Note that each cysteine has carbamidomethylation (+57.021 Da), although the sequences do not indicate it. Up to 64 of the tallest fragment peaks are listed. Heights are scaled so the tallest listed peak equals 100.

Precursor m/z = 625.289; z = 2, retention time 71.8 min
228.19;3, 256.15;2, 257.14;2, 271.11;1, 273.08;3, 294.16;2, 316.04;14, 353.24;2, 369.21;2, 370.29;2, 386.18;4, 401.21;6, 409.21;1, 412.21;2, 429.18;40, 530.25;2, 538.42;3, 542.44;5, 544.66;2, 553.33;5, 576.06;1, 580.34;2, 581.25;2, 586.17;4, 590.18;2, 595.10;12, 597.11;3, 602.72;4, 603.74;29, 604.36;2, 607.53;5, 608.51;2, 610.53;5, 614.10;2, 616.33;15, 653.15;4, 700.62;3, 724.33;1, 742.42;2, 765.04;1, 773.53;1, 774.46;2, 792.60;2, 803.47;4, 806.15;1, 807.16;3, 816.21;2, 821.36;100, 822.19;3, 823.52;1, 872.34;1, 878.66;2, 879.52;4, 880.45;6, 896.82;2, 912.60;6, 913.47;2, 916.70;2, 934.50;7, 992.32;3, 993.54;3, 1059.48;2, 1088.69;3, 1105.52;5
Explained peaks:
| m/z | ion |
|---|---|
| 538.42 | y4 |
| 653.15 | y5 +D |
| 821.36 | y7 +PA |
| 934.50 | y8 +L |
| 1105.52 | y10 +GN |
| 553.33 | y10 2+ |
| 316.04 | b3 +(carb)-TGN |
| 429.18 | b4 +L |
| 597.11 | b6 +PA |
| 803.47 | y7-H2O |
| 412.21 | b4-NH3 |
| 401.21 | a4 |
| 616.33 | prec-H2O 2+ |
| 822.19 | y7 isotope |
Interpretation: (carb)-TGNLPADEDFK
Confidence in the match: probable, 90%
Mods: carbamylation on the N-terminus | Matched intensity: 57% | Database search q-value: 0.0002 | From protein: ATP synthase subunit alpha (atpA, P37808) | Residues: 478-488 | Precursor neutral mass: 1248.563 Da | Order not fixed by the main ion series: G2-N3, P5-A6, E8-K11

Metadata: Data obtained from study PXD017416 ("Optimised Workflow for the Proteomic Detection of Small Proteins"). Species sampled: Bacillus subtilis subsp. subtilis str. 168. Recorded for this sample: strain: 168 trp+; material: cells; extract: Lys-C digest; method: LTQ Orbitrap Elite, CID. Fragmentation used: CID. Fragments were measured at unit resolution, so match them within 0.5 m/z.